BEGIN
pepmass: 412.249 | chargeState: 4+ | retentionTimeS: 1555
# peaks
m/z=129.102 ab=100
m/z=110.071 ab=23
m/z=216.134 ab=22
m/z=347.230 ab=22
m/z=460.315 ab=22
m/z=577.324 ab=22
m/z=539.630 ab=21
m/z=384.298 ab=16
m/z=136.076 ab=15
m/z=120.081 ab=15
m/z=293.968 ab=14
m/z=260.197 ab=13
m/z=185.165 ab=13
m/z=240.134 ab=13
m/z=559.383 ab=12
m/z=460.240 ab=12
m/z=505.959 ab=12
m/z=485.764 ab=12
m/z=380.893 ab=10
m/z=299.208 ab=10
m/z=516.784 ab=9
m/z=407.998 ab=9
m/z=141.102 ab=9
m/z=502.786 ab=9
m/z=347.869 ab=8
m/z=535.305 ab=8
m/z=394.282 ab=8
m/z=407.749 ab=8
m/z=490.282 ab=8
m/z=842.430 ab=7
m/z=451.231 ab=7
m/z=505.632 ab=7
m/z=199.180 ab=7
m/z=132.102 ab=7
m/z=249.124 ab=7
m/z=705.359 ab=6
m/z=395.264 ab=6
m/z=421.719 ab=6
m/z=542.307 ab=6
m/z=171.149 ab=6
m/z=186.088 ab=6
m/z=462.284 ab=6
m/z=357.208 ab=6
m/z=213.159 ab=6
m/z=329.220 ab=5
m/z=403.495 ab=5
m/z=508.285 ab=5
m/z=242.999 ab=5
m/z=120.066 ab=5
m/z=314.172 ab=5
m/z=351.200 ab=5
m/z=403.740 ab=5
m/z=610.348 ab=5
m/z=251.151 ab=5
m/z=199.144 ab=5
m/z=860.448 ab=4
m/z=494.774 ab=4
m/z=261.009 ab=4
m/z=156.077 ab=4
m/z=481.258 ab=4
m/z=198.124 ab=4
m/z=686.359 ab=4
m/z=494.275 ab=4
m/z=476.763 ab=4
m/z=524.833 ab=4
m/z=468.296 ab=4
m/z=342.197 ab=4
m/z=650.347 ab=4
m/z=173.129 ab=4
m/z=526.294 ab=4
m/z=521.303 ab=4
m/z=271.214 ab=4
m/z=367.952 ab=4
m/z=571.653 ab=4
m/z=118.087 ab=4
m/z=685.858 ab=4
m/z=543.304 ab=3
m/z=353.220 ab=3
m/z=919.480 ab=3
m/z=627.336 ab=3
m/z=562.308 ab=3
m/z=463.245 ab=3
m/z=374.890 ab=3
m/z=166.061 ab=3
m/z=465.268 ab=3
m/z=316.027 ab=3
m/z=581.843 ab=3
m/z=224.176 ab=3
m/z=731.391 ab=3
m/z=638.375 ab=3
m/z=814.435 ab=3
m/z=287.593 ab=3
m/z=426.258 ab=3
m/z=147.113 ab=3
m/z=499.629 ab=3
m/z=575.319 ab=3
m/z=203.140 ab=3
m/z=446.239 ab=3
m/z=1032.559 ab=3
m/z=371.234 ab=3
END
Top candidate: EKIHHSGAKVVLSKL (99%)
Share of listed intensity explained: 29% | Bond coverage: 9 of 14 | Protein match: T-complex protein 1 subunit eta (CCT7, Q99832) | Protein positions: 279-293 | Species: Homo sapiens | Order not fixed by the main ion series: E1-I3, H5-A8
Fragment ions: Imm-H = 110.071 | y3 = 347.230 | y4 = 460.315 | y2 = 260.197 | b2-18 = 240.134 | y5 = 559.383 | b9-18^2+ = 485.764 | int. AKV = 299.208 | prec-17^4+ = 407.998 | b10-18^2+ = 535.305 | prec-18^4+ = 407.749 | b4-18 = 490.282 | b8-18 = 842.430 | b14^3+ = 505.632 | y1 = 132.102 | b8-18^2+ = 421.719 | y3-18 = 329.220 | b4 = 508.285 | b5-18^2+ = 314.172 | b8 = 860.448 | b9^2+ = 494.774 | b3-18 = 353.220 | b5-18 = 627.336 | y12^2+ = 638.375 | b3 = 371.234

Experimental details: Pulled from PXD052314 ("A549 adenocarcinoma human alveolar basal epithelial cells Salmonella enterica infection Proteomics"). Organisms in this study: Escherichia coli and Homo sapiens. Experimental condition: strain: A549; material: cells. The peptides were measured without protease digestion. MS instrument: Orbitrap Exploris 480 | fragmentation: HCD.